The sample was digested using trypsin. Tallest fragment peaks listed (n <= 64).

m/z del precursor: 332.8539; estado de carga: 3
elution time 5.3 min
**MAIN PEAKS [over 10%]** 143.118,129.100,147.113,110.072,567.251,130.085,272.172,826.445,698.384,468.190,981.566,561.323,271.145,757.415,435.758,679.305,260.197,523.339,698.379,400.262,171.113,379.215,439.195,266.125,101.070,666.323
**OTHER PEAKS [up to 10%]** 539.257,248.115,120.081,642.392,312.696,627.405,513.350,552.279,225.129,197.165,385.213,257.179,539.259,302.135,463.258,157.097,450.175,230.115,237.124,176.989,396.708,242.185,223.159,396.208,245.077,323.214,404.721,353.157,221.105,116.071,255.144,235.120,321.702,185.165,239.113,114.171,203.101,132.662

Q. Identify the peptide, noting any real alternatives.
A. AVGAHSDVIK [99%]

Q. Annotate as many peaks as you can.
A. 110.072 = H immonium, 130.085 = y1-NH3, 143.118 = a2, 147.113 = y1, 157.097 = int VG, 171.113 = b2, 242.185 = y2-H2O, 260.197 = y2, 266.125 = int GAH, 302.135 = int SDV, 353.157 = int GAHS, 385.213 = y7^2, 404.721 = y8-H2O^2, 439.195 = int HSDV, 463.258 = y9^2, 561.323 = y5, 698.384 = y6, 826.445 = y8

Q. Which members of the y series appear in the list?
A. y1, y2, y5, y6, y7, y8 and y9.

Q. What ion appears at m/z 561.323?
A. For m/z 561.323, the assignment is y5: the last 5 residues (SDVIK), charge 1+.

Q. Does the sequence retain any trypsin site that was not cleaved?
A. Missed cleavages: none.